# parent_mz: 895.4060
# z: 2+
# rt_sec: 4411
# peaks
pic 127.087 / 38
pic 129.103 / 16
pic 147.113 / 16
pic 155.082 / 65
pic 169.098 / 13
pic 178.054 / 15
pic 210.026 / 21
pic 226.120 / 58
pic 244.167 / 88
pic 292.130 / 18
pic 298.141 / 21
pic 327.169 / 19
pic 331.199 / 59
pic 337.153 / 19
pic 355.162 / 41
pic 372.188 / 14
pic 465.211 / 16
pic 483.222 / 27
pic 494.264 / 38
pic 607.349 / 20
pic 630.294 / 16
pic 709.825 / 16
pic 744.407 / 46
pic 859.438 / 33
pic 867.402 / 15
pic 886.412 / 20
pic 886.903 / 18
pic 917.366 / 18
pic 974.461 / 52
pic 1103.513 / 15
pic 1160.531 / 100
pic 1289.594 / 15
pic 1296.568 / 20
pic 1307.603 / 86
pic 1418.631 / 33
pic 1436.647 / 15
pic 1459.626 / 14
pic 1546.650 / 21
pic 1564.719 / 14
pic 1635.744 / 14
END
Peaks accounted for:
  127.087 a2
  129.103 y1-H2O
  147.113 y1
  155.082 b2
  169.098 int PA
  226.120 b3
  244.167 y2
  298.141 int PAE
  327.169 a4
  331.199 y3
  337.153 b4-H2O
  355.162 b4
  465.211 b5-H2O
  483.222 b5
  494.264 y4
  607.349 y5
  630.294 b6
  709.825 y12-NH3^2
  744.407 y6
  859.438 y7
  886.412 parent-H2O^2
  886.903 parent-NH3^2
  974.461 y8
  1103.513 y9
  1160.531 y10
  1289.594 y11-H2O
  1296.568 b12
  1307.603 y11
  1418.631 y12-NH3
  1459.626 b13
  1546.650 b14
  1564.719 y13
  1635.744 y14
First choice: GPAEQFGEN[+0.9840]DHIYSPK, firm
Chemical formula: C79H112N20O28; Theoretical neutral mass: 1788.7955 Da; Precursor error: +1.1 ppm; Intensity explained: 90%; Precursor neutral mass: 1788.797 Da; Order not shown by the fragments: G1-P2

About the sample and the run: Digest: trypsin. Instrument for these spectra: Q Exactive.